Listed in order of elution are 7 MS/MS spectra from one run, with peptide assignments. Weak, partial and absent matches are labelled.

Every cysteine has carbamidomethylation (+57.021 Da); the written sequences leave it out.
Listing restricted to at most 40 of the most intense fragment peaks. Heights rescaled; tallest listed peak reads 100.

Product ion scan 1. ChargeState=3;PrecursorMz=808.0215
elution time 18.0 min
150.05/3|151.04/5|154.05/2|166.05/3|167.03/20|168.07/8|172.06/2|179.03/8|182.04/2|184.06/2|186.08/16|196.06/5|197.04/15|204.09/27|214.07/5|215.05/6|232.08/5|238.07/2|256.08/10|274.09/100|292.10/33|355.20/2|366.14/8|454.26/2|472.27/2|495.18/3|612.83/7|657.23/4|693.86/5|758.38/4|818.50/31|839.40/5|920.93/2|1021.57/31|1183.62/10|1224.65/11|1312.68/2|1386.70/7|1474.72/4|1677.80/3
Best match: unassigned
Precursor neutral mass: 2421.043 Da

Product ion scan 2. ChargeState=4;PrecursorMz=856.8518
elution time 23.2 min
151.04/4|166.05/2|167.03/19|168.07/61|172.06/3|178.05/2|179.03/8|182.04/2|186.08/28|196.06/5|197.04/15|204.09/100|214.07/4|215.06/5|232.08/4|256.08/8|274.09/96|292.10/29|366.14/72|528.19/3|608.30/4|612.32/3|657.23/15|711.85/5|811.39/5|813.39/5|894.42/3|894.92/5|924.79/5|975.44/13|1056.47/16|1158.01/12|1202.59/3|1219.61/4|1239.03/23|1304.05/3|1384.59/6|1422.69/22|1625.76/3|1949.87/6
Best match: unknown
Precursor neutral mass: 3423.378 Da

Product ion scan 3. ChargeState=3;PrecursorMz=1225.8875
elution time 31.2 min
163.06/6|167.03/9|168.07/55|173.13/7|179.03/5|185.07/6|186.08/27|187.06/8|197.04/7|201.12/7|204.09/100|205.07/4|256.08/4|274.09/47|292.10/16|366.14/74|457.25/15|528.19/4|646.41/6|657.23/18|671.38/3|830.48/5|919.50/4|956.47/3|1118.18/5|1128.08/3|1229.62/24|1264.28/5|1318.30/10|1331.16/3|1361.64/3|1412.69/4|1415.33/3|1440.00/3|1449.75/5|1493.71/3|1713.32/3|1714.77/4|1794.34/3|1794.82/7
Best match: TVLTPATNHMGNVTFTIPANR, glycosylated (about 1419 Da of glycan, composition uncertain), taking the precursor as the M+1 isotope peak, probability 0.90
Precursor neutral mass: 3674.641 Da
Assignments:
168.07: HexNAc-2H2O
173.13: a2
186.08: HexNAc-H2O
201.12: b2
204.09: HexNAc
366.14: HexHexNAc
457.25: y4
528.19: Hex2HexNAc
671.38: y6
919.50: y8
1128.08: Y0++
1229.62: Y1++
1331.16: Y2++

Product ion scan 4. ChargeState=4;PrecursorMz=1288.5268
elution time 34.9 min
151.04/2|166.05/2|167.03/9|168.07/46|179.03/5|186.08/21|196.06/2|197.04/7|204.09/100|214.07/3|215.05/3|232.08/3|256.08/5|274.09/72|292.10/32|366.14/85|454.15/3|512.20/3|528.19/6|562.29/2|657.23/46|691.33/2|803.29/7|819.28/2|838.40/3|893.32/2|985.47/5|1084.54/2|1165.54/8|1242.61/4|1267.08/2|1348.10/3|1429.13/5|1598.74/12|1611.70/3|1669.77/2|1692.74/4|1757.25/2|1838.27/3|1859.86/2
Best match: ENLTAPGSDSAVFFEQGTTR, glycosylated (about 3024 Da of glycan, composition uncertain), probability 0.90
Precursor neutral mass: 5150.078 Da
Assignments:
168.07: HexNAc-2H2O
186.08: HexNAc-H2O
204.09: HexNAc
274.09: NeuAc-H2O
292.10: NeuAc
366.14: HexHexNAc
512.20: HexHexNAcFuc
528.19: Hex2HexNAc
562.29: y5
657.23: HexHexNAcNeuAc
691.33: y6
838.40: y7
985.47: y8
1084.54: y9
1165.54: Y1++
1242.61: y11
1267.08: Y2++
1348.10: Y3++
1429.13: Y4++
1598.74: y15
1669.77: y16

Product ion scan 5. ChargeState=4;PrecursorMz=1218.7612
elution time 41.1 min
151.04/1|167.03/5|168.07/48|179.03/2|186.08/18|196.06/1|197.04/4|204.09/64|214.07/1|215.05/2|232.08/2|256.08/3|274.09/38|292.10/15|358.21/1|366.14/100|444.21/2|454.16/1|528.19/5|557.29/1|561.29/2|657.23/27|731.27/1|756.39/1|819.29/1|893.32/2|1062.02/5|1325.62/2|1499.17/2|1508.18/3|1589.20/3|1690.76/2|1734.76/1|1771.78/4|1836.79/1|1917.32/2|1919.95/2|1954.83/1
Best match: SVQEIQATFFYFTPNK plus an N-glycan near 2952 Da; its composition is open, probability 0.90
Precursor neutral mass: 4871.016 Da
Assignments:
168.07: HexNAc-2H2O
186.08: HexNAc-H2O
204.09: HexNAc
274.09: NeuAc-H2O
292.10: NeuAc
358.21: y3
366.14: HexHexNAc
444.21: b4
528.19: Hex2HexNAc
557.29: b5
657.23: HexHexNAcNeuAc
756.39: b7
1062.02: Y1++
1325.62: Y4++
1919.95: Y0

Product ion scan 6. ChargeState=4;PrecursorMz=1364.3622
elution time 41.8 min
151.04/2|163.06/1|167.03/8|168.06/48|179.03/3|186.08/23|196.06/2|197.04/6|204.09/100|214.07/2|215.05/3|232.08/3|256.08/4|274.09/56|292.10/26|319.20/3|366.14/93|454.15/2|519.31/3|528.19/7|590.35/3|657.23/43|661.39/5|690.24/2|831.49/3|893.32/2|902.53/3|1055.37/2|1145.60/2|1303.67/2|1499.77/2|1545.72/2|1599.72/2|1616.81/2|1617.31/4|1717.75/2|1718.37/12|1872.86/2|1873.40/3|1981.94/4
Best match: IQSPLFTLDANADIGNGTTSANEAGIAASITAK with an N-glycan of about 2222 Da, composition not settled, probability 0.90
Precursor neutral mass: 5453.420 Da
Assignments:
168.06: HexNAc-2H2O
186.08: HexNAc-H2O
204.09: HexNAc
274.09: NeuAc-H2O
292.10: NeuAc
319.20: y3
366.14: HexHexNAc
519.31: y5
528.19: Hex2HexNAc
590.35: y6
657.23: HexHexNAcNeuAc
661.39: y7
831.49: y9
902.53: y10
1145.60: y12
1499.77: b14
1616.81: Y0++
1617.31: Y0++ 13C
1718.37: Y1++
1981.94: Y4++

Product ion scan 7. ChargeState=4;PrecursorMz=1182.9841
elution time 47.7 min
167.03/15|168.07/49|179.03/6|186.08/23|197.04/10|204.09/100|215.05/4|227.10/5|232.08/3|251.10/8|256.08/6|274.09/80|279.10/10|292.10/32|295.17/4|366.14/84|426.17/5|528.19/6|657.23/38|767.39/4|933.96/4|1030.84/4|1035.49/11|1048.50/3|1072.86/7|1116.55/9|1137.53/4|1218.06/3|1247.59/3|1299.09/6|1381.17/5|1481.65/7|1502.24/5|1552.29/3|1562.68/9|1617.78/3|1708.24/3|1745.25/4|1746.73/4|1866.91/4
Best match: none found
Precursor neutral mass: 4727.907 Da

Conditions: The sample: material: plasma. For digestion, trypsin was used. Precursor fragmentation: HCD.